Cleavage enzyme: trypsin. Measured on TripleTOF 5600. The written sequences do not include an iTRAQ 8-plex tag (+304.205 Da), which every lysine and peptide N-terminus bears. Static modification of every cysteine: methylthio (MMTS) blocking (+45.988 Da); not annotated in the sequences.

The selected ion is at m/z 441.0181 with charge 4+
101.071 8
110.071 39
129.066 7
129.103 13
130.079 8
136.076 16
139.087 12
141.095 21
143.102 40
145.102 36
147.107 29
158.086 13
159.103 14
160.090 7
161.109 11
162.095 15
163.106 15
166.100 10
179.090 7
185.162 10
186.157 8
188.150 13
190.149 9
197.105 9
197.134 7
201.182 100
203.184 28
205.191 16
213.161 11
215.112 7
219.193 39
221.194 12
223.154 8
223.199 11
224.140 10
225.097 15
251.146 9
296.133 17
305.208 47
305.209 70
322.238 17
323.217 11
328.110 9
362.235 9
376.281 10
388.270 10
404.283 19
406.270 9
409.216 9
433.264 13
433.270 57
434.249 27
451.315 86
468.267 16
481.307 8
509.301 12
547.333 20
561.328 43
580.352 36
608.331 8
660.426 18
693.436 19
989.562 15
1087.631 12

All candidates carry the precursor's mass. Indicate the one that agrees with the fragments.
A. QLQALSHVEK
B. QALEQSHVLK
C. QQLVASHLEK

Candidate C: QQLVASHLEK. Matched ions (b and y): 4 for A, 2 for B and 6 for C.

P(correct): 0.99
Marked peaks:
101.071 imm. Q
110.071 imm. H
296.133 internal-ASH
305.209 intact tag
409.216 internal-ASHL
433.270 b1
451.315 y1
561.328 b2
580.352 y2
693.436 y3
1087.631 y7